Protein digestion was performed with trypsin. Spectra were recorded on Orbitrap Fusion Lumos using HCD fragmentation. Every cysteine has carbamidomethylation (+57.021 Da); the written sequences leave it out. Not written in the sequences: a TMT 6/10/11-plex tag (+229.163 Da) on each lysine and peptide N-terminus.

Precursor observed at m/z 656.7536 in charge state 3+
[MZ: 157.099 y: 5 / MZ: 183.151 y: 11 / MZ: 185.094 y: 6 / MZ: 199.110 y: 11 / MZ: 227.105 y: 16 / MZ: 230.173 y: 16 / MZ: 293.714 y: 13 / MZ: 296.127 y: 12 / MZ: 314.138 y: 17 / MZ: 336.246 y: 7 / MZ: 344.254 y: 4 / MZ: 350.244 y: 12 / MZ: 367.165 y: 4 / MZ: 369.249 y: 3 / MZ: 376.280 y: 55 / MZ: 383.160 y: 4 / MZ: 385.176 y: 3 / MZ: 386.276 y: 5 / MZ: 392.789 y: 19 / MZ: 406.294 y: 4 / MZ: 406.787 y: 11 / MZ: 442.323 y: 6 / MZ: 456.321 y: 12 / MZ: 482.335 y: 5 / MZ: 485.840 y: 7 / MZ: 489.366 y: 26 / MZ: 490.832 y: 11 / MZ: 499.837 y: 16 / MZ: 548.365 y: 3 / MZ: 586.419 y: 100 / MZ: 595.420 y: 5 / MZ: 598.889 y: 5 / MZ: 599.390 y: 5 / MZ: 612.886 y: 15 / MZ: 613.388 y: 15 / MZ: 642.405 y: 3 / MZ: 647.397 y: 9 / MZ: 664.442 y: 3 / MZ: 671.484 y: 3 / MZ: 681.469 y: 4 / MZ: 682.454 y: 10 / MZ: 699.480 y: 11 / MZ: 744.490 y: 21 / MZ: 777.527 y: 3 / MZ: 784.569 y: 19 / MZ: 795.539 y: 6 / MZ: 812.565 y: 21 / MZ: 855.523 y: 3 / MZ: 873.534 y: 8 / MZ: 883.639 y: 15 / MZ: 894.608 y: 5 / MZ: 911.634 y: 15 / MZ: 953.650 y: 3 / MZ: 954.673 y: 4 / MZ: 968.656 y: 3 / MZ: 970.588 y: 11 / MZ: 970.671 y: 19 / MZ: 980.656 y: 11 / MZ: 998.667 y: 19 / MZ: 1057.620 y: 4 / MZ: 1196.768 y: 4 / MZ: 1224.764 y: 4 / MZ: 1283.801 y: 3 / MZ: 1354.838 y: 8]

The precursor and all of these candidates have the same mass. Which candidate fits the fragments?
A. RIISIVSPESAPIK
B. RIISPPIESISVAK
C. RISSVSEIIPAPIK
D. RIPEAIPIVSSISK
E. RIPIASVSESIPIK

Option A.

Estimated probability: 0.99
What each peak is: internal SP-CO 157.099, internal SP 185.094, internal PE-CO 199.110, internal PE 227.105, whole tag 230.173, y3^2 293.714, internal SPE-H2O 296.127, internal SPE 314.138, b4^2 350.244, y1 376.280, internal PESA 385.176, b1 386.276, b5^2 406.787, b6^2 456.321, b2-NH3 482.335, y2 489.366, b7-H2O^2 490.832, b7^2 499.837, b8^2 548.365, y3 586.419, b3-NH3 595.420, b9^2 612.886, b9^2 M+1 613.388, b10-H2O^2 647.397, a4 671.484, b4-H2O 681.469, b4-NH3 682.454, b4 699.480, y5 744.490, a5 784.569, b5-NH3 795.539, b5 812.565, y6-H2O 855.523, y6 873.534, a6 883.639, b6-NH3 894.608, b6 911.634, y7 970.588, a7 970.671, b7-H2O 980.656, b7 998.667, y8 1057.620, a9 1196.768, b9 1224.764